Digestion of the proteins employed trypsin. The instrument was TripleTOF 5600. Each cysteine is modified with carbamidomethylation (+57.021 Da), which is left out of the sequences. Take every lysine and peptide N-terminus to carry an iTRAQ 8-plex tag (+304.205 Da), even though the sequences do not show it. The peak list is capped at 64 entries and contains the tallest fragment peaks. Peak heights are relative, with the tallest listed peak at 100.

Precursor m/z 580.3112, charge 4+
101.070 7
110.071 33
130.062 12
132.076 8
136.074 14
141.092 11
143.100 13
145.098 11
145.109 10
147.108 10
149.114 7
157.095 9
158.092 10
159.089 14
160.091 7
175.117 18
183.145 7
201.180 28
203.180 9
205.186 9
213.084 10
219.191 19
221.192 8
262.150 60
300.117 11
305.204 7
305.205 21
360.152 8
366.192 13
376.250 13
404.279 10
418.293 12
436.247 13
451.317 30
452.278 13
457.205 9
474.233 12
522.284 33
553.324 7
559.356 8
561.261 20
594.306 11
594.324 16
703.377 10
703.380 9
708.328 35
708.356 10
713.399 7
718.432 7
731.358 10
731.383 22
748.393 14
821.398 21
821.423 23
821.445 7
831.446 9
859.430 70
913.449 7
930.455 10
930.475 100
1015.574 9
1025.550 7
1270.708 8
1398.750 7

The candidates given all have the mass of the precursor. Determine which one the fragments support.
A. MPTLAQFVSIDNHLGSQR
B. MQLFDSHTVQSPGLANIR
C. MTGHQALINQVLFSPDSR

Pick C, MTGHQALINQVLFSPDSR. Matches among the b and y ions: 2 for A, 3 for B and 15 for C.

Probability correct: 99%
What each peak is: 101.070 (imm. Q); 110.071 (imm. H); 158.092 (y(1)-NH3); 175.117 (y(1)); 262.150 (y(2)); 300.117 (int SPD); 360.152 (y(3)-NH3); 366.192 (b(4)^2); 436.247 (b(1)); 457.205 (y(4)-NH3); 474.233 (y(4)); 522.284 (b(7)^2); 561.261 (y(5)); 594.324 (b(3)); 708.328 (y(6)); 731.383 (b(4)); 821.423 (y(7)); 831.446 (a(5)); 859.430 (b(5)); 913.449 (b(6)-NH3); 930.475 (b(6)); 1025.550 (b(7)-H2O); 1270.708 (b(9)); 1398.750 (b(10))